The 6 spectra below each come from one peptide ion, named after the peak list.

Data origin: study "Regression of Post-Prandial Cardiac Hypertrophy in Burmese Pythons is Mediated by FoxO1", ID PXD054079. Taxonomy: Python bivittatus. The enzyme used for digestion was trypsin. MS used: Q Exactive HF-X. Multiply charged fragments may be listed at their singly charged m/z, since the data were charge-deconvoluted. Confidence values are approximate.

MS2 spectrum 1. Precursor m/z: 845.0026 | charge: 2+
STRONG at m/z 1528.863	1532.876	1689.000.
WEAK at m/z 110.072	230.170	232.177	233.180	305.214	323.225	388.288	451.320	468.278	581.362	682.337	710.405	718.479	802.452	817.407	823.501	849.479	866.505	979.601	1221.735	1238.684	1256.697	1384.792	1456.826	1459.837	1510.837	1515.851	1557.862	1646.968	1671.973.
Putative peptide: [TMTpro]-YLERPGAFK[TMTpro]
Conf.: 90%
Modifications: a TMTpro tag on the N-terminus and a TMTpro tag on K9
Elemental formula: C67[13C]14H127N15[15N]4O19
Protein match: Methionine-R-sulfoxide reductase B1 (MSRB1, A0A9F5ISX0)
Neutral mass: 1687.991 Da
Marked peaks: 305.21 tag ion, 451.32 y1, 468.28 b1, 581.36 b2, 710.41 b3, 823.50 y5, 849.48 b4-NH3, 866.51 b4, 979.60 y6, 1221.74 y8, 1238.68 b8, 1689.00 parent

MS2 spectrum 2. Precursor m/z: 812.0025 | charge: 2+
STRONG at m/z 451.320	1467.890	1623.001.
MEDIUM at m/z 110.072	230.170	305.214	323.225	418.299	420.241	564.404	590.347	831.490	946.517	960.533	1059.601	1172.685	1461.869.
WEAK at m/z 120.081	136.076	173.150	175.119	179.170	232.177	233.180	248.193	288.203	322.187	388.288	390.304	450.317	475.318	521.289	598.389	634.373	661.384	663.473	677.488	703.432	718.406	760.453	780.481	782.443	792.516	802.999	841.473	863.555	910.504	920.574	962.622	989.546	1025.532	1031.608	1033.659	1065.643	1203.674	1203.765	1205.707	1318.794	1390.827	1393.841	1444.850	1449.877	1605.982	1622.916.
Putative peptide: [TMTpro]-DIQGIDLIK[TMTpro]
Conf.: 99%
Modifications: a TMTpro tag on the N-terminus and a TMTpro tag on K9
Elemental formula: C61[13C]14H129N13[15N]4O21
Protein match: 28S ribosomal protein S22, mitochondrial isoform X1 (MRPS22, A0A9F2QVY7)
Neutral mass: 1621.990 Da
Marked peaks: 305.21 tag ion, 420.24 b1, 451.32 y1, 564.40 y2, 661.38 b3, 677.49 y3, 718.41 b4, 792.52 y4, 803.00 parent-H2O^2+, 831.49 b5, 946.52 b6, 962.62 y6, 1031.61 a7, 1059.60 b7, 1172.69 b8, 1203.77 y8, 1623.00 parent

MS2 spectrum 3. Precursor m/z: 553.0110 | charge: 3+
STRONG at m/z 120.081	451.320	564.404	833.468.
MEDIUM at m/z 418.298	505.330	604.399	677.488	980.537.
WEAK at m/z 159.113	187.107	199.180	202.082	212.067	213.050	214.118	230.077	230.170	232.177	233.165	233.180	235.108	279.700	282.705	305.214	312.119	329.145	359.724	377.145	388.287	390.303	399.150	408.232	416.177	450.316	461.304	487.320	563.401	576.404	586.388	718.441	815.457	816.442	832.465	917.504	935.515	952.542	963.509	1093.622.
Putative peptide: [TMTpro]-LSVNDFIIK[TMTpro]
Conf.: 99%
Modifications: a TMTpro tag on the N-terminus and a TMTpro tag on K9
Elemental formula: C65[13C]14H131N13[15N]4O20
Protein match: Acetyltransferase component of pyruvate dehydrogenase complex (DLAT, A0A9F5ITD0)
Neutral mass: 1656.011 Da
Marked peaks: 120.08 F immonium, 159.11 int(SV-CO), 187.11 int(SV), 202.08 int(ND-CO), 214.12 int(VN), 230.08 int(ND), 282.71 y2^2+, 305.21 tag ion, 329.15 int(VND), 377.15 int(NDF), 390.30 a1, 416.18 int(SVND), 418.30 b1, 451.32 y1, 487.32 b2-H2O, 505.33 b2, 564.40 y2, 576.40 a3, 586.39 b3-H2O, 604.40 b3, 677.49 y3, 718.44 b4, 815.46 b5-H2O, 816.44 b5-NH3, 833.47 b5, 952.54 a6, 963.51 b6-NH3, 980.54 b6, 1093.62 b7

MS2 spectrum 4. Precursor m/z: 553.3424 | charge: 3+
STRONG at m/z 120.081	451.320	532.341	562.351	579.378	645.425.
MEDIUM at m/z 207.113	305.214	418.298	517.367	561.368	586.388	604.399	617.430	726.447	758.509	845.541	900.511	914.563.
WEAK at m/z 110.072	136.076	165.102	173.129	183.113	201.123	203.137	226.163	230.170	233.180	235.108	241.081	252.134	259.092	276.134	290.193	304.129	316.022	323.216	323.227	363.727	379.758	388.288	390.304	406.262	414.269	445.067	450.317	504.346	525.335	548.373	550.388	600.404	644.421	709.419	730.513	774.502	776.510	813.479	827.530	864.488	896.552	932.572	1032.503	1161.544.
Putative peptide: [TMTpro]-LNILSSFQK[TMTpro]
Conf.: 99%
Modifications: a TMTpro tag on the N-terminus and a TMTpro tag on K9
Elemental formula: C64[13C]14H130N14[15N]4O20
Protein match: Endoplasmic reticulum resident protein 29 (ERP29, A0A9F5IU68)
Neutral mass: 1657.005 Da
Marked peaks: 120.08 F immonium, 173.13 int(LS-CO), 183.11 int(LS-H2O), 201.12 int(LS), 207.11 int(SF-CO), 226.16 y1^2+, 235.11 int(SF), 276.13 int(FQ), 290.19 y2^2+, 305.21 tag ion, 363.73 y3^2+, 390.30 a1, 418.30 b1, 451.32 y1, 504.35 a2, 532.34 b2, 561.37 y2-H2O, 562.35 y2-NH3, 579.38 y2, 617.43 a3, 645.43 b3, 709.42 y3-NH3, 726.45 y3, 730.51 a4, 758.51 b4, 813.48 y4, 827.53 b5-H2O, 845.54 b5, 900.51 y5, 914.56 b6-H2O, 932.57 b6

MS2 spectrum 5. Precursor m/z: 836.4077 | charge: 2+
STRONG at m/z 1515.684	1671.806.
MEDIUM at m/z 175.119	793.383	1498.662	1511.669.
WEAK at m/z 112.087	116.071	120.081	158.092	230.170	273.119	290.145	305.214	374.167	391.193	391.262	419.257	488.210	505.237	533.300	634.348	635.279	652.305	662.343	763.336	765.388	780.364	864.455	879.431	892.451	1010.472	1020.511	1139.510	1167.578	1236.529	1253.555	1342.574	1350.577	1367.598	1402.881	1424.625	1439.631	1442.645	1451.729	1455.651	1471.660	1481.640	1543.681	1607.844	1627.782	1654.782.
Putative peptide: [TMTpro]-NNEMVQFNTDR
Conf.: 99%
Modifications: a TMTpro tag on the N-terminus
Elemental formula: C63[13C]7H111N19[15N]2O24S
Protein match: Myotilin isoform X1 (MYOT, A0A9F2NW81)
Neutral mass: 1670.801 Da
Marked peaks: 112.09 R-NH3 immonium, 120.08 F immonium, 158.09 y1-NH3, 175.12 y1, 273.12 y2-NH3, 290.15 y2, 305.21 tag ion, 374.17 y3-NH3, 391.19 y3, 391.26 a1, 419.26 b1, 488.21 y4-NH3, 505.24 y4, 533.30 b2, 634.35 a3, 635.28 y5-NH3, 652.31 y5, 662.34 b3, 763.34 y6-NH3, 765.39 a4, 780.36 y6, 793.38 b4, 864.46 a5, 879.43 y7, 892.45 b5, 1010.47 y8, 1020.51 b6, 1139.51 y9, 1167.58 b7, 1236.53 y10-NH3, 1253.56 y10, 1671.81 parent

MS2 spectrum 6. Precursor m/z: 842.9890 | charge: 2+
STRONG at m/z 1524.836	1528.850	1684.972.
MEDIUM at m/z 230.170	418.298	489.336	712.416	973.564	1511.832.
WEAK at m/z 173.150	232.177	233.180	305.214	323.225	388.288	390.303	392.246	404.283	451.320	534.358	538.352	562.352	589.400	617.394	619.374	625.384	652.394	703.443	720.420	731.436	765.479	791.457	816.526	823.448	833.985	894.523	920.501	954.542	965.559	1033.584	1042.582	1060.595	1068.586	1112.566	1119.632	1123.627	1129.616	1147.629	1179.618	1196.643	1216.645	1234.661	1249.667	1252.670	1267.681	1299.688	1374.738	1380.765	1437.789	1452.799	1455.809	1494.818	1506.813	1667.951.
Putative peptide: [TMTpro]-SGLGTAELNSK[TMTpro]
Conf.: 90%
Modifications: a TMTpro tag on the N-terminus and a TMTpro tag on K11
Elemental formula: C60[13C]14H127N15[15N]4O24
Protein match: Influenza virus NS1A-binding protein (IVNS1ABP, A0A9F2QU04)
Neutral mass: 1683.963 Da
Marked peaks: 305.21 tag ion, 392.25 b1, 451.32 y1, 534.36 a3, 538.35 y2, 562.35 b3, 619.37 b4, 652.39 y3, 720.42 b5, 765.48 y4, 791.46 b6, 833.99 parent-H2O^2+, 894.52 y5, 920.50 b7, 965.56 y6, 1033.58 b8, 1119.63 a9, 1123.63 y8, 1129.62 b9-H2O, 1147.63 b9, 1216.65 b10-H2O, 1234.66 b10, 1684.97 parent
Further peaks fit a co-eluting peptide: [TMTpro]-LAQNLESSSK[TMTpro], 2+, precursor 842.99. Ions: 489.34 b2, 617.39 b3, 625.38 y3, 712.42 y4, 731.44 b4, 954.54 y6, 973.56 b6, 1060.60 b7, 1068.59 y7, 1196.64 y8, 1267.68 y9